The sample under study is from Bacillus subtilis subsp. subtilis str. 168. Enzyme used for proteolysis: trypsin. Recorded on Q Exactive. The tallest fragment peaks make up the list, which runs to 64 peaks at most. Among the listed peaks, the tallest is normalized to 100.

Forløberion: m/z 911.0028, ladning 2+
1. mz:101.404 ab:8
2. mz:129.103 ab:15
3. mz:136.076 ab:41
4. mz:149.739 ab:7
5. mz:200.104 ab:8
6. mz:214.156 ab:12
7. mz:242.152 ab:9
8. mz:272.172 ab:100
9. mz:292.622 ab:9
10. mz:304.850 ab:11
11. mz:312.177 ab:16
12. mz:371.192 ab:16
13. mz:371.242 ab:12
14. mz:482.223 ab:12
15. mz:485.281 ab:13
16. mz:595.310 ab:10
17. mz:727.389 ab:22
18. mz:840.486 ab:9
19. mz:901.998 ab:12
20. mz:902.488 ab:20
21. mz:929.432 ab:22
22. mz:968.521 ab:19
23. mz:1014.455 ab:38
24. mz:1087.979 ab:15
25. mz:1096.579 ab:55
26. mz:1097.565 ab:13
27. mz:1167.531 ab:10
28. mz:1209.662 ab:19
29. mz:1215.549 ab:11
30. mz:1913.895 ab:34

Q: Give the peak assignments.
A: 214.156 a2, 242.152 b2, 272.172 y2, 371.192 b3, 371.242 y3, 482.223 b4-NH3, 485.281 y4, 595.310 b5-NH3, 727.389 y6, 901.998 prec-H2O^2+, 902.488 prec-NH3^2+, 968.521 y8, 1096.579 y9, 1209.662 y10

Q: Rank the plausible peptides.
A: QLEQLIQQLNQNVPR
Confidence: 0.99

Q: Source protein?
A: Stage 0 sporulation protein J (spo0J, P26497), residues 207 to 221.

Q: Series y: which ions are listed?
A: y2, y3, y4, y6, y8, y9 and y10.

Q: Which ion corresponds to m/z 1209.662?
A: Assignment for m/z 1209.662: y10, i.e. the last 10 residues (IQQLNQNVPR), charge 1+.

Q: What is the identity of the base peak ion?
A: m/z 272.172, ion y2, the last 2 residues (PR), charge 1+.